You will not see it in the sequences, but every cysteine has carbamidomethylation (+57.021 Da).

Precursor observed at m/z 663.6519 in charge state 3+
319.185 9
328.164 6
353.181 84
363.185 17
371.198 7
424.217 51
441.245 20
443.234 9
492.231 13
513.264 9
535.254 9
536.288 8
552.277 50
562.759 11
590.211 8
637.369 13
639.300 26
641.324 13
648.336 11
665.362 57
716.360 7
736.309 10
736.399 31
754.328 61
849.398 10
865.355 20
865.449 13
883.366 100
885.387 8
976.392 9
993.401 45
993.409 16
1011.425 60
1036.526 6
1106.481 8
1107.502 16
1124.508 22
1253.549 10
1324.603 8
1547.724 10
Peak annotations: no assignments
Peptide call: unknown
Neutral mass: 1987.934 Da

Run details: The specimen is from Mus musculus. Sample conditions: material: bone marrow myeloma cells; treatment: immunoprecipitation with anti-YBX1 antibody; extract: YBX1 immunoprecipitate, in-gel trypsin digest. Enzyme used for proteolysis: trypsin. Fragmentation by CID; spectra measured on Q Exactive HF.